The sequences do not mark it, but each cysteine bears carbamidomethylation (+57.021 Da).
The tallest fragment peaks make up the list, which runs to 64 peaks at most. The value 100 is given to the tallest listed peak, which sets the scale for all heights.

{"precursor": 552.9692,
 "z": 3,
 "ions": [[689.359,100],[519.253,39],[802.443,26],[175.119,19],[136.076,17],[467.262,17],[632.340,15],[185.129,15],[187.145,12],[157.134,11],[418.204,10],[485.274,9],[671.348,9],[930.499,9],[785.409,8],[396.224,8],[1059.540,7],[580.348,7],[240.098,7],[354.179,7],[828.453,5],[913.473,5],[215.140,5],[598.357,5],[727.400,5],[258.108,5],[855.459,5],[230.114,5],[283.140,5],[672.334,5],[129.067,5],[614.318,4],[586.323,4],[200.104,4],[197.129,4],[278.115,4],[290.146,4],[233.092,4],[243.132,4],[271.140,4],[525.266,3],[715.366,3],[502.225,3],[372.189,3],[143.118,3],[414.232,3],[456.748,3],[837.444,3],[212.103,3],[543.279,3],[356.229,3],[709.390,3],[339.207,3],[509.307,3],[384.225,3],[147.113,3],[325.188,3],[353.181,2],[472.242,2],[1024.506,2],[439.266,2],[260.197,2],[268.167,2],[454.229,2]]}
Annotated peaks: [(129.07, "internal AG"), (157.13, "a2"), (175.12, "y1"), (185.13, "b2"), (187.15, "internal TL-28"), (197.13, "internal TL-18"), (200.10, "internal AAG"), (212.10, "internal TQ-18"), (215.14, "internal TL"), (230.11, "internal TQ"), (240.10, "internal EQ-18"), (243.13, "internal LE"), (258.11, "internal EQ"), (271.14, "internal AAGA"), (290.15, "y2"), (356.23, "a5"), (384.23, "b5"), (418.20, "y3"), (456.75, "y8-18^2+"), (467.26, "b6-18"), (472.24, "internal TLEQ"), (485.27, "b6"), (502.23, "y4-17"), (519.25, "y4"), (580.35, "b7-18"), (598.36, "b7"), (632.34, "y5"), (671.35, "y6-18"), (672.33, "y6-17"), (689.36, "y6"), (709.39, "b8-18"), (727.40, "b8"), (785.41, "y7-17"), (802.44, "y7"), (837.44, "b9-18"), (855.46, "b9"), (913.47, "y8-17"), (930.50, "y8"), (1059.54, "y9")]
What it could be:
1. IAAGATLEQLGLTQDR - very high
Modified residues: none; Molecular formula: C70H121N21O25; Precursor mass error: +0.9 ppm; Intensity explained: 80%; Protein's organism: Sordaria macrospora; Precursor neutral mass: 1655.886 Da; Termini: one end was not made by the enzyme

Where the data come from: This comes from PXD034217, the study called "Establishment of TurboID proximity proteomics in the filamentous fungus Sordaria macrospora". The biological material was derived from Sordaria macrospora. Sample conditions: material: mycelium; medium: Sordaria Westergaard's medium with 50 nM biotin and 40 mg/L arginine; time: 4 days growth; treatment: biotin boost 10 µM, 30 min; extract: biotin affinity purification (Strep-Tactin). Proteins were digested with trypsin. Instrument for these spectra: Q Exactive HF. The peak lists were processed by MaxQuant, which moves fragments of known charge to their 1+ m/z.